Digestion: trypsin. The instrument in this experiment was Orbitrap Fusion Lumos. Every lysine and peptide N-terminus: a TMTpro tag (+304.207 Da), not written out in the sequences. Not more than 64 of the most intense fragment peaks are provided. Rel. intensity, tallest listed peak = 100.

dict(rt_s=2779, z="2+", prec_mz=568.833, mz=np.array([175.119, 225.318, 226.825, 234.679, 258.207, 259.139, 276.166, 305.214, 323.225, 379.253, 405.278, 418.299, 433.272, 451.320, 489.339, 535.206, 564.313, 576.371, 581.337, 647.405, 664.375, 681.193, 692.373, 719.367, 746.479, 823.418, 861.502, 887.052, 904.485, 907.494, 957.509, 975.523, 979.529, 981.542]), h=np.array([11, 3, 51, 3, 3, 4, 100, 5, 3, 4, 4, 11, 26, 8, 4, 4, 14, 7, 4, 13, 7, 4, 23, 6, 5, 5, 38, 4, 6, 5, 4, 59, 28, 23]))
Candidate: LASAVDTR
Est. probability: 99%
Modifications: only the fixed ones
Formula: C42[13C]7H86N12[15N]2O16
Theoretical neutral mass: 1135.6522 Da
Share of listed intensity explained: 41%
Backbone bonds with an ion: 7 of 7
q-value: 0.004
Annotation: y1+ (175.119), y2-NH3+ (259.139), y2+ (276.166), whole tag (305.214), b1+ (418.299), b2+ (489.339), b3+ (576.371), b4+ (647.405), y7+ (719.367), b5+ (746.479), b6+ (861.502)